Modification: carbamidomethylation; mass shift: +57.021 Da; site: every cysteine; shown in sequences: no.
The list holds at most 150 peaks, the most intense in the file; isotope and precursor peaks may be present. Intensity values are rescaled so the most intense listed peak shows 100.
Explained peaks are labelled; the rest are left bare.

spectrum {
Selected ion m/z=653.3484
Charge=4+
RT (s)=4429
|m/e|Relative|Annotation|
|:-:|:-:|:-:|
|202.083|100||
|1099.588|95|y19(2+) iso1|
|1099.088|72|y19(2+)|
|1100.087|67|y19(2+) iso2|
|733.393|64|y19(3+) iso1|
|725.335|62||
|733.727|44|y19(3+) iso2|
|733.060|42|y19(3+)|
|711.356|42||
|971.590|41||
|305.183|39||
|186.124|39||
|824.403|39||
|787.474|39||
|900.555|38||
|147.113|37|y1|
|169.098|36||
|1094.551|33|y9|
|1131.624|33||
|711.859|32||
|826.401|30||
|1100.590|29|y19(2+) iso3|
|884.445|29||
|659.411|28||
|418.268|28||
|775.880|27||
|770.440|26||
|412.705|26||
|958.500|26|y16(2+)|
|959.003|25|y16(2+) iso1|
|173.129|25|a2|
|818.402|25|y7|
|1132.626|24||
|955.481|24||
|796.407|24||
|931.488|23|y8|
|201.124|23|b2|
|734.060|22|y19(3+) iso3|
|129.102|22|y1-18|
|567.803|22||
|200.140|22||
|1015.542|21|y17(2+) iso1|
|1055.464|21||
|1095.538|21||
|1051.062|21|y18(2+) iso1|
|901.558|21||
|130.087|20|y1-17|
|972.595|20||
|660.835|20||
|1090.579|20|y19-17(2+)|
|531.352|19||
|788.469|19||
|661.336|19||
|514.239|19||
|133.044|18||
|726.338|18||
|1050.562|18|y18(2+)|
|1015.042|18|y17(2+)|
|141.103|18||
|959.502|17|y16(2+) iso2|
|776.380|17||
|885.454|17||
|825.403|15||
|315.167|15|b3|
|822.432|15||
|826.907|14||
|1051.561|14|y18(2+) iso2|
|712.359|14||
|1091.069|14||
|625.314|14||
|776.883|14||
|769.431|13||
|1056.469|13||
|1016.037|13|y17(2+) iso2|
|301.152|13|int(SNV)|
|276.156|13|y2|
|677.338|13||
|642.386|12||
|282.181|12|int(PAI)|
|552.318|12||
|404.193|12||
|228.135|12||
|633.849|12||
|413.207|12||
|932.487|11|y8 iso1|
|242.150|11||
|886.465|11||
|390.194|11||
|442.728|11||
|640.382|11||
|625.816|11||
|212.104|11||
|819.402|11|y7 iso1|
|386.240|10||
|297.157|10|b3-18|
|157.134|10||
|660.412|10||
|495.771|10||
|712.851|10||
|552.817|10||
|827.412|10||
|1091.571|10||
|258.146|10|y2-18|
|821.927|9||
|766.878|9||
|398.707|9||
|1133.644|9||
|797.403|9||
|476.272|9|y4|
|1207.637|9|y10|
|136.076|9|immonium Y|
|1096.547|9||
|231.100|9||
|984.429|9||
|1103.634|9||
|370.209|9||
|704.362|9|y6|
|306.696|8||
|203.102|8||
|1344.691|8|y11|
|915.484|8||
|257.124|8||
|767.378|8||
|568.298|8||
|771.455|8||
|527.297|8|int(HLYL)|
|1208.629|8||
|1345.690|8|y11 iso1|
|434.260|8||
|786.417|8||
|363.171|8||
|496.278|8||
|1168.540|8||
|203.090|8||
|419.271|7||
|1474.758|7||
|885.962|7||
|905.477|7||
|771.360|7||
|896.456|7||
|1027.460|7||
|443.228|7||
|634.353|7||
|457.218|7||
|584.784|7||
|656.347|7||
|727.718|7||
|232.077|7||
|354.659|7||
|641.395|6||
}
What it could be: {"ISNVPAISNKLEHLYLNNNSIEK": 0.99}
Modifications: none; Formula: C115H188N32O37; Calculated monoisotopic mass: 2609.3813 Da; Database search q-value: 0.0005; From protein: Prolargin (Prelp, Q9JK53); Precursor neutral mass: 2609.364 Da; Order not fixed by the main ion series: I1-S2, S8-E12, S20-I21
Probably mixed in: GRDQGPNVCALQQILGTK/3 at m/z 652.34, with 305.183 y3, 418.268 y4, 457.218 b4, 514.239 b5, 531.352 y5, 659.411 y6, 725.335 b7, 787.474 y7, 824.403 b8, 900.555 y8, 971.590 y9, 984.429 b9, 1131.624 y10

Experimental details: Sample organism: Mus musculus. Experimental condition: material: extracellular matrix deposited by neonatal dermal fibroblasts; genotype: wild type; extract: decellularized matrix, urea solubilized, deglycosylated, Lys-C/trypsin digest. Proteins were proteolysed with trypsin. Instrument = LTQ Orbitrap Velos.